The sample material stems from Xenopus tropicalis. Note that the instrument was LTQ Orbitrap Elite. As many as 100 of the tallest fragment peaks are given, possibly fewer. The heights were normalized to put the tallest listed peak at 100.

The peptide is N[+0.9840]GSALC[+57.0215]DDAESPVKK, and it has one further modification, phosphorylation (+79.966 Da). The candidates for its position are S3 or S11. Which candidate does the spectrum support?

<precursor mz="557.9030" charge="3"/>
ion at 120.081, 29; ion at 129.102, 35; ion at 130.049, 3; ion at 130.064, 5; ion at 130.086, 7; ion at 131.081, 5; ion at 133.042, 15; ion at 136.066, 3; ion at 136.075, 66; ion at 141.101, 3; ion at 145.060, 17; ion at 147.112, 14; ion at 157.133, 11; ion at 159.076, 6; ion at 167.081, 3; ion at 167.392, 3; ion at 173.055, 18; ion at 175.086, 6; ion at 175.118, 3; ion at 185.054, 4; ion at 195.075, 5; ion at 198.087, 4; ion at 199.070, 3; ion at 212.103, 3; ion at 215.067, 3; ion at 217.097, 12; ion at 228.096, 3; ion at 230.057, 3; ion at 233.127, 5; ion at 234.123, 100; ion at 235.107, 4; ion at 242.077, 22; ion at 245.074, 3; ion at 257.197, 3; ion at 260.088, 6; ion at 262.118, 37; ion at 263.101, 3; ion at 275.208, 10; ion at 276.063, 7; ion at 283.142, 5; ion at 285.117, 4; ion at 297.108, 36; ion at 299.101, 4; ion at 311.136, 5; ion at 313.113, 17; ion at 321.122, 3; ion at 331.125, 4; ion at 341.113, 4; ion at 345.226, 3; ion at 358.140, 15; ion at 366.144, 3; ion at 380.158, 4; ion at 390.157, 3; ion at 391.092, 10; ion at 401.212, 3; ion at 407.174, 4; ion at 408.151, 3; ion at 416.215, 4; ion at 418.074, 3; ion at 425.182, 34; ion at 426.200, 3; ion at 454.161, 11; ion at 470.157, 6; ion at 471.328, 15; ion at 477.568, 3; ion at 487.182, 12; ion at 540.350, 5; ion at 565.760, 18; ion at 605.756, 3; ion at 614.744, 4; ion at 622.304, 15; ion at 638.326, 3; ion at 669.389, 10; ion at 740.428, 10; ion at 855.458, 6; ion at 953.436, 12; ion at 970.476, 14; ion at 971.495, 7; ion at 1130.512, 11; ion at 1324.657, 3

Assigned site S11: N[+0.9840]GSALC[+57.0215]DDAES[+79.9663]PVKK. Supporting ion data: b3 at 260.088, b4 at 331.125 and y8 at 953.436. Fit: S11, not S3.

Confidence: high, 99%
Peak labels: 129.102 = y1-H2O | 242.077 = b3-H2O | 173.055 = b2 | 565.760 = y10-H3PO4++ | 145.060 = a2 | 313.113 = b4-H2O | 133.042 = imm. C(cam) | 471.328 = y4 | 622.304 = y11-H3PO4++ | 970.476 = y9-H3PO4 | 147.112 = y1 | 953.436 = y8 | 1130.512 = y10-H3PO4 | 740.428 = y7-H3PO4 | 669.389 = y6-H3PO4 | 391.092 = int. C[+57.0215]DD | 275.208 = y2 | 971.495 = y9-H3PO4 isotope | 130.086 = y1-NH3 | 855.458 = y8-H3PO4 | 260.088 = b3 | 540.350 = y5-H3PO4 | 331.125 = b4 | 614.744 = y10++ | 638.326 = y5 | 426.200 = b5-H2O | 257.197 = y2-H2O